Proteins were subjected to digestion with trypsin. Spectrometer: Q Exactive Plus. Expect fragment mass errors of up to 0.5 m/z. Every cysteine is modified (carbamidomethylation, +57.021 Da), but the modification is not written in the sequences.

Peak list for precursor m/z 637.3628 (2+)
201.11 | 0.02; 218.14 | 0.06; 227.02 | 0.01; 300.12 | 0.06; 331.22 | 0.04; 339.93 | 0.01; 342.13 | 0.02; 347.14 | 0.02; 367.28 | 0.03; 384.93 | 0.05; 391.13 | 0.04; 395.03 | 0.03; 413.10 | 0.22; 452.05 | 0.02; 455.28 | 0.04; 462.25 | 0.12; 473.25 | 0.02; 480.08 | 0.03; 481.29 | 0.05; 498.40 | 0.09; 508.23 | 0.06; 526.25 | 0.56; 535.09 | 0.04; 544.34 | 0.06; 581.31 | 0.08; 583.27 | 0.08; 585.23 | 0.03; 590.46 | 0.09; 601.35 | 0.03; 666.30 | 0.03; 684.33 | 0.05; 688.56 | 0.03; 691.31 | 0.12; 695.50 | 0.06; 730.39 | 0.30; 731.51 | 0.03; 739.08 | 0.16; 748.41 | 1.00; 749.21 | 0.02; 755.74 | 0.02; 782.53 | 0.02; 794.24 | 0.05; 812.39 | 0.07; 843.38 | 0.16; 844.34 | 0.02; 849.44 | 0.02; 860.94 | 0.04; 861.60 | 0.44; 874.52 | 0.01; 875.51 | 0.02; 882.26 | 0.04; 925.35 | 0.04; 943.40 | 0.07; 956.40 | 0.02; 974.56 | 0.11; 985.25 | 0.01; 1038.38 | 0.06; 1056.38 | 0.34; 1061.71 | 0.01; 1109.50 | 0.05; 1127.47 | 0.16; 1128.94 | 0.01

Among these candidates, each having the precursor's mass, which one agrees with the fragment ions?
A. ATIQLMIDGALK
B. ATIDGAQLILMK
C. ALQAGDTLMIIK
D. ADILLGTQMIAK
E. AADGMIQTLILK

Pick D, ADILLGTQMIAK.

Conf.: firm, 99%
What each peak is: y2-NH3+ = 201.11, y2+ = 218.14, b3+ = 300.12, y3+ = 331.22, b4+ = 413.10, y4+ = 462.25, a5+ = 498.40, b5-H2O+ = 508.23, b5+ = 526.25, y10++ = 544.34, b6+ = 583.27, y5+ = 590.46, b7-H2O+ = 666.30, b7+ = 684.33, y6+ = 691.31, y7-H2O+ = 730.39, y7-H2O+ isotope = 731.51, y7+ = 748.41, b8+ = 812.39, y8-H2O+ = 843.38, y8+ = 861.60, b9-H2O+ = 925.35, b9+ = 943.40, y9+ = 974.56, b10+ = 1056.38, b11-H2O+ = 1109.50, b11+ = 1127.47